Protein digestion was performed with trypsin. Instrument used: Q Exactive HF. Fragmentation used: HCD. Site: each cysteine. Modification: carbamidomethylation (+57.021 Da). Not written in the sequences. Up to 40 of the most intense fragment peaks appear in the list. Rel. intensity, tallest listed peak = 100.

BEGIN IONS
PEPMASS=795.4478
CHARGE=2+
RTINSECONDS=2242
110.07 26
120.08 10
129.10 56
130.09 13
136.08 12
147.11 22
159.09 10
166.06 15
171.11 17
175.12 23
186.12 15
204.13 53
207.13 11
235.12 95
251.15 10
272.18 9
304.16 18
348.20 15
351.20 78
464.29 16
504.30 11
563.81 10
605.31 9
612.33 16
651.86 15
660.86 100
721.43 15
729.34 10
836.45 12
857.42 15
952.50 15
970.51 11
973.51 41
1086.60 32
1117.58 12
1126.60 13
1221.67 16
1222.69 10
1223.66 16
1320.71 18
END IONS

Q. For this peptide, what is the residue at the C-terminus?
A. Residue: lysine (K).

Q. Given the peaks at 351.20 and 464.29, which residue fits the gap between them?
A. Peak-to-peak difference 113.09; matches leucine or isoleucine (L/I), residue mass 113.08.

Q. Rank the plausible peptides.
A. IGVPHLHDEKIFGK - near certain, 99%

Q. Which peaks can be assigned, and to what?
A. 110.07 (imm H), 120.08 (imm F), 129.10 (y1-H2O), 130.09 (y1-NH3), 147.11 (y1), 171.11 (b2), 186.12 (y2-H2O), 204.13 (y2), 207.13 (PH-CO internal), 235.12 (PH internal), 251.15 (HL internal), 348.20 (PHL internal), 351.20 (y3), 464.29 (y4), 504.30 (b5), 563.81 (b10²⁺), 612.33 (y10²⁺), 651.86 (y11-H2O²⁺), 660.86 (y11²⁺), 721.43 (y6), 836.45 (y7), 973.51 (y8), 1086.60 (y9), 1126.60 (b10), 1223.66 (y10), 1320.71 (y11)